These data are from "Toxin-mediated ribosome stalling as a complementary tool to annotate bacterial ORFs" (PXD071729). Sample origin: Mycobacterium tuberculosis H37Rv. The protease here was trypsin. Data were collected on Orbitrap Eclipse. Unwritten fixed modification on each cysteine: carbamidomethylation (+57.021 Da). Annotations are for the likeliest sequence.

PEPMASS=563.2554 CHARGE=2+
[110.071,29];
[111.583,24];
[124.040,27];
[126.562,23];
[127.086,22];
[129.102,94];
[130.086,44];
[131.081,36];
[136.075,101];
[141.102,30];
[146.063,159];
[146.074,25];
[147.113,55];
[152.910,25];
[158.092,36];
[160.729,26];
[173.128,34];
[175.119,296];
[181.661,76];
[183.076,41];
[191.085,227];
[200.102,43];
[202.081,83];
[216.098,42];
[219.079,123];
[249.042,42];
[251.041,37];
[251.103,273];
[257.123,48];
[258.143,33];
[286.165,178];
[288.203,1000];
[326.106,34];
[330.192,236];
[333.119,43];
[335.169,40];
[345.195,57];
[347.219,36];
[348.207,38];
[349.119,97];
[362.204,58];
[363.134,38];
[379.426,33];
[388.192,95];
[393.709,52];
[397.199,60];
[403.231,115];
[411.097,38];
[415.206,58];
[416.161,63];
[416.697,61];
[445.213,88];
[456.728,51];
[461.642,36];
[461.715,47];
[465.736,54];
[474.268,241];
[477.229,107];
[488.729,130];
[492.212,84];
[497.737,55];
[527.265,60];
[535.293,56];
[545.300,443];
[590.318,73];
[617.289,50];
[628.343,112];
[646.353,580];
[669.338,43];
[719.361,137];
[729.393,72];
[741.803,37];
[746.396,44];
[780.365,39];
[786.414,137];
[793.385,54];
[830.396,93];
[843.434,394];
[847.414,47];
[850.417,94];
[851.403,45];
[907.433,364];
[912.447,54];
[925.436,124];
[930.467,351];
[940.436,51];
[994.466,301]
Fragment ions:
ion	m/z
y1 +R	175.119
y2 +L	288.203
y3 +D	403.231
y4 +A	474.268
y5 +A	545.300
y6 +T	646.353
y7 +M(+15.99)	793.385
y7(2+)	397.199
y8 +G	850.417
y9 +G	907.433
y10 +S	994.466
y10(2+)	497.737
b2 +MS	219.079
b4 +GG	333.119
y1-17	158.092
y6-18	628.343
y7-64	729.393
y7-18(2+)	388.192
y8-64	786.414
y8-18(2+)	416.697
y9-64	843.434
y9-18(2+)	445.213
y10-64	930.467
y10-64(2+)	465.736
y10-18(2+)	488.729
b5-64	416.161
a2	191.085
internal-SGG	202.081
internal-SGGM(+15.99)	349.119
internal-GGM(+15.99)T	363.134
Best match: MSGGM(+15.99)TAADLR (confident, 99%)
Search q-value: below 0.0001 | Source protein: Alanine--tRNA ligase (alaS, P9WFW7) | Location: 799-809 | Order not shown by the fragments: none